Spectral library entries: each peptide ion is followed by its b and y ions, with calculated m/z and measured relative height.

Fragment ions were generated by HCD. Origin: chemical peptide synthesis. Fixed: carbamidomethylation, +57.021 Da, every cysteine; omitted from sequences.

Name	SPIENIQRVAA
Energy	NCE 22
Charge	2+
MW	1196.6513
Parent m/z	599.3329
| mass | Relative intensity | assignment |
| --- | --- | --- |
| 161.0921 | 7 | y2 |
| 185.0921 | 5 | b2 |
| 260.1605 | 3 | y3 |
| 298.1761 | 7 | b3 |
| 416.2616 | 10 | y4 |
| 427.2187 | 10 | b4 |
| 469.7563 | 23 | b8^2 |
| 507.2906 | 5 | y9^2 |
| 519.2905 | 67 | b9^2 |
| 541.2617 | 3 | b5 |
| 544.3202 | 15 | y5 |
| 554.8091 | 100 | b10^2 |
| 555.8170 | 10 | y10^2 |
| 654.3457 | 9 | b6 |
| 657.4042 | 7 | y6 |
| 771.4471 | 15 | y7 |
| 782.4043 | 6 | b7 |
| 900.4897 | 20 | y8 |
| 938.5054 | 6 | b8 |
| 1013.5738 | 6 | y9 |
| 1037.5739 | 8 | b9 |

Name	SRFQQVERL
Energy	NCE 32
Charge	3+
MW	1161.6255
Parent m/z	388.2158
| mass | Relative intensity | assignment |
| --- | --- | --- |
| 132.1019 | 13 | y1 |
| 244.1404 | 64 | b2 |
| 260.1373 | 16 | b4^2 |
| 288.2030 | 26 | y2 |
| 391.2088 | 38 | b3 |
| 417.2456 | 100 | y3 |
| 516.3140 | 66 | y4 |
| 519.2674 | 51 | b4 |
| 644.3726 | 17 | y5 |
| 647.3260 | 20 | b5 |

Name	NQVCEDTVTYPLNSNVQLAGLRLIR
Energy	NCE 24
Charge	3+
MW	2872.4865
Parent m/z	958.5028
| mass | Relative intensity | assignment |
| --- | --- | --- |
| 175.1190 | 3 | y1 |
| 243.1088 | 100 | b2 |
| 342.1772 | 53 | b3 |
| 502.2079 | 8 | b4 |
| 520.3404 | 3 | y9^2 |
| 631.2504 | 5 | b5 |
| 670.4120 | 3 | y12^2 |
| 746.2774 | 6 | b6 |
| 832.5020 | 58 | y15^2 |
| 847.3251 | 5 | b7 |
| 914.0336 | 29 | y16^2 |
| 964.5574 | 70 | y17^2 |
| 1014.0917 | 21 | y18^2 |
| 1047.4412 | 3 | b9 |
| 1064.6155 | 25 | y19^2 |
| 1122.1289 | 32 | y20^2 |
| 1186.6503 | 25 | y21^2 |
| 1266.6655 | 80 | y22^2 |
| 1316.1998 | 49 | y23^2 |

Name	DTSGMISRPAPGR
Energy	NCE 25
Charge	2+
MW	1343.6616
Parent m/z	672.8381
| mass | Relative intensity | assignment |
| --- | --- | --- |
| 175.1190 | 4 | y1 |
| 217.0819 | 1 | b2 |
| 232.1404 | 1 | y2 |
| 329.1932 | 2 | y3 |
| 492.1759 | 2 | b5 |
| 497.2831 | 9 | y5 |
| 564.8008 | 2 | y11^2 |
| 605.2599 | 3 | b6 |
| 615.3246 | 100 | y12^2 |
| 848.3931 | 7 | b8 |
| 1016.4830 | 3 | b10 |
| 1170.5571 | 3 | b12 |

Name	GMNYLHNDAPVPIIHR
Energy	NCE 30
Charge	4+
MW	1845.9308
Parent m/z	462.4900
| mass | Relative intensity | assignment |
| --- | --- | --- |
| 175.1190 | 10 | y1 |
| 189.0692 | 6 | b2 |
| 213.1346 | 2 | y3^2 |
| 303.1122 | 3 | b3 |
| 312.1779 | 7 | y2 |
| 318.2030 | 45 | y5^2 |
| 425.2619 | 30 | y3 |
| 538.3460 | 15 | y4 |
| 557.2427 | 2 | b10^2 |
| 635.3987 | 100 | y5 |
| 716.3185 | 1 | b6 |
| 734.4672 | 3 | y6 |
| 830.3614 | 1 | b7 |
| 831.5200 | 5 | y7 |
| 945.3883 | 1 | b8 |
| 1016.4254 | 4 | b9 |

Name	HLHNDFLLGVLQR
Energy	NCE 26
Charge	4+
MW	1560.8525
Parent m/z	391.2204
| mass | Relative intensity | assignment |
| --- | --- | --- |
| 175.1190 | 22 | y1 |
| 208.6344 | 16 | y3^2 |
| 303.1775 | 55 | y2 |
| 309.1432 | 27 | b5^2 |
| 382.6774 | 57 | b6^2 |
| 416.2616 | 100 | y3 |
| 439.2194 | 41 | b7^2 |
| 495.7614 | 10 | b8^2 |
| 515.3300 | 7 | y4 |
| 524.2722 | 29 | b9^2 |
| 572.3515 | 37 | y5 |
| 617.2791 | 14 | b5 |
| 764.3475 | 37 | b6 |
| 877.4315 | 22 | b7 |
| 1047.5370 | 7 | b9 |

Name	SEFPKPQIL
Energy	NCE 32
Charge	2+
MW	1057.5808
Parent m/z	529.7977
| mass | Relative intensity | assignment |
| --- | --- | --- |
| 132.1019 | 23 | y1 |
| 217.0819 | 100 | b2 |
| 245.1860 | 9 | y2 |
| 348.2262 | 7 | y6^2 |
| 364.1503 | 7 | b3 |
| 407.7083 | 1 | b7^2 |
| 421.7604 | 4 | y7^2 |
| 461.2031 | 2 | b4 |
| 470.2973 | 69 | y4 |
| 589.2980 | 1 | b5 |
| 598.3923 | 7 | y5 |
| 686.3508 | 1 | b6 |
| 695.4450 | 60 | y6 |
| 814.4094 | 19 | b7 |
| 842.5134 | 28 | y7 |
| 927.4935 | 5 | b8 |

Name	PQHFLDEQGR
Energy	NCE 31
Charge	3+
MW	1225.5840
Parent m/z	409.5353
| mass | Relative intensity | assignment |
| --- | --- | --- |
| 175.1190 | 18 | y1 |
| 182.0924 | 6 | b3^2 |
| 226.1186 | 9 | b2 |
| 232.1404 | 26 | y2 |
| 245.1244 | 2 | y4^2 |
| 255.6266 | 13 | b4^2 |
| 312.1686 | 4 | b5^2 |
| 360.1990 | 44 | y3 |
| 363.1775 | 79 | b3 |
| 369.6821 | 30 | b6^2 |
| 489.2416 | 47 | y4 |
| 501.2436 | 3 | y8^2 |
| 510.2459 | 40 | b4 |
| 604.2686 | 100 | y5 |
| 717.3526 | 23 | y6 |
| 738.3569 | 6 | b6 |
| 864.4210 | 9 | y7 |

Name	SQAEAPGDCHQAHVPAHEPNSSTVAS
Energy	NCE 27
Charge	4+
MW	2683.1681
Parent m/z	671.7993
| mass | Relative intensity | assignment |
| --- | --- | --- |
| 106.0499 | 51 | y1 |
| 177.0870 | 74 | y2 |
| 216.0979 | 100 | b2 |
| 287.1350 | 46 | b3 |
| 416.1776 | 24 | b4 |
| 487.2147 | 35 | b5 |
| 740.9874 | 6 | b21^3 |
| 744.8179 | 14 | b14^2 |
| 769.9980 | 5 | b22^3 |
| 803.6806 | 21 | b23^3 |
| 836.7034 | 13 | b24^3 |
| 961.9136 | 26 | b18^2 |

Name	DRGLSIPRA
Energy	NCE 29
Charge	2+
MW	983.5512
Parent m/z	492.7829
| mass | Relative intensity | assignment |
| --- | --- | --- |
| 272.1353 | 5 | b2 |
| 343.2088 | 5 | y3 |
| 435.2694 | 100 | y8^2 |
| 448.2591 | 12 | b8^2 |
| 456.2929 | 2 | y4 |
| 529.2729 | 2 | b5 |
| 543.3250 | 7 | y5 |
| 642.3569 | 14 | b6 |
| 656.4090 | 2 | y6 |
| 713.4304 | 13 | y7 |

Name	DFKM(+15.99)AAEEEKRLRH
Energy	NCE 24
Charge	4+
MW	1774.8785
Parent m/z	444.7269
| mass | Relative intensity | assignment |
| --- | --- | --- |
| 156.0768 | 5 | y1 |
| 237.1575 | 1 | y5^3 |
| 263.1026 | 3 | b2 |
| 269.6201 | 6 | b4^2 |
| 280.1717 | 1 | y6^3 |
| 305.1387 | 9 | b5^2 |
| 323.1859 | 2 | y7^3 |
| 340.6573 | 7 | b6^2 |
| 355.2326 | 11 | y5^2 |
| 366.2001 | 3 | y8^3 |
| 389.8792 | 6 | y9^3 |
| 391.1976 | 6 | b3 |
| 405.1786 | 1 | b7^2 |
| 413.5582 | 2 | y10^3 |
| 419.7539 | 6 | y6^2 |
| 462.5700 | 5 | y11^3 |
| 484.2752 | 31 | y7^2 |
| 505.2683 | 45 | y12^3 |
| 538.2330 | 5 | b4 |
| 540.9436 | 1 | b13^3 |
| 548.7965 | 100 | y8^2 |
| 554.2911 | 11 | y13^3 |
| 584.3151 | 21 | y9^2 |
| 609.2701 | 19 | b5 |
| 619.8336 | 10 | y10^2 |
| 680.3073 | 2 | b6 |
| 693.3513 | 3 | y11^2 |

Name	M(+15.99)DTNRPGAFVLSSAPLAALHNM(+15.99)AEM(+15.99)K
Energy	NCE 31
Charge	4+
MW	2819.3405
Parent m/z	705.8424
| mass | Relative intensity | assignment |
| --- | --- | --- |
| 147.1128 | 20 | y1 |
| 212.0990 | 4 | y3^2 |
| 263.0696 | 15 | b2 |
| 294.1482 | 16 | y2 |
| 394.6714 | 4 | b7^2 |
| 430.1900 | 32 | b8^2 |
| 446.6862 | 3 | y7^2 |
| 453.2249 | 16 | y12^3 |
| 494.2279 | 3 | y4 |
| 503.7242 | 83 | b9^2 |
| 553.2584 | 55 | b10^2 |
| 574.2654 | 12 | y10^2 |
| 609.8004 | 15 | b11^2 |
| 630.8074 | 6 | y11^2 |
| 634.2614 | 6 | b5 |
| 679.3338 | 100 | y12^2 |
| 697.3518 | 20 | y20^3 |
| 714.8524 | 20 | y13^2 |
| 727.3688 | 8 | b21^3 |
| 732.3510 | 6 | b14^2 |
| 755.3062 | 9 | y6 |
| 758.3683 | 24 | y14^2 |
| 801.8843 | 59 | y15^2 |
| 837.4194 | 5 | b16^2 |
| 853.4333 | 15 | y24^3 |
| 858.4264 | 36 | y16^2 |
| 892.3652 | 15 | y7 |
| 907.9606 | 6 | y17^2 |
| 908.4565 | 11 | b18^2 |
| 1005.4492 | 7 | y8 |
| 1006.4411 | 50 | b9 |
| 1076.4863 | 12 | y9 |
| 1105.5095 | 27 | b10 |
| 1147.5234 | 9 | y10 |
| 1357.6603 | 7 | y12 |